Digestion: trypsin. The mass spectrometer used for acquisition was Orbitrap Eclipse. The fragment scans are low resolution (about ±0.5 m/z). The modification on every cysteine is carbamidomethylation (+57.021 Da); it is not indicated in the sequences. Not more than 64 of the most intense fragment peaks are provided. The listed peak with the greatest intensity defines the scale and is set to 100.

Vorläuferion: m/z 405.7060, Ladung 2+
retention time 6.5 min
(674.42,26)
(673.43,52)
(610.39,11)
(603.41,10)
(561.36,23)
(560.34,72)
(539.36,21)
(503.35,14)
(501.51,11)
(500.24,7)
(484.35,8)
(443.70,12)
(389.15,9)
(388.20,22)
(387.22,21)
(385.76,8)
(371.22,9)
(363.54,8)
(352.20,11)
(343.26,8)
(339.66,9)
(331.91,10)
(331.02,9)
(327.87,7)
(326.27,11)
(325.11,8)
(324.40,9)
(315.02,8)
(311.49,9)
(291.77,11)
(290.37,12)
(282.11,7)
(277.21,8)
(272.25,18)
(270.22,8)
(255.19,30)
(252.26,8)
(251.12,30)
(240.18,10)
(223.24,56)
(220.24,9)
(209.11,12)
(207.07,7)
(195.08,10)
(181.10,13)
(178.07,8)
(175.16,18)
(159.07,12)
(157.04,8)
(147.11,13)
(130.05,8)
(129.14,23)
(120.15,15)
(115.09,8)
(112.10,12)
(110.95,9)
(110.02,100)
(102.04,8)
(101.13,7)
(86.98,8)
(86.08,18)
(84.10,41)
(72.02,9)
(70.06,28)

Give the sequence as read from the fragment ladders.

Neutral precursor mass: 809.397 Da, from m/z 405.7060 at charge 2+.

Reading the y ions from the C-terminus, with water plus a proton (19.018) as the start:
y1 175.16: +156.14 = R
y2 272.25: +97.09 = P
y3 343.26: +71.01 = A
y4 503.35: +160.09 = C(+57.02)
y5 560.34: +56.99 = G
y6 673.43: +113.09 = L/I
What is left from the last y ion to MH+: 136.97 = H

b series read N-terminus first; origin at a proton (1.007):
b2 251.12: +250.11 = maybe H + L/I, or S + Y; order not shown
b? 539.36: +288.24 = maybe C(+57.02) + K/Q; order not shown
Whole peptide (MH+, less water) minus the last b ion: 253.03 = maybe P + R; order not shown

It matches HLGCAPR, which is 809.397 Da by calculation. The masses do not tell L from I, so that choice is not read from the ladders.

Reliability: secure, 99%
Fragment matches:
560.34: y5
223.24: a2
673.43: y6
255.19: y2-NH3
251.12: b2
70.06: immonium P
674.42: y6 M+1
561.36: y5 M+1
539.36: b5
86.08: immonium L/I
272.25: y2
175.16: y1
503.35: y4
326.27: y3-NH3
343.26: y3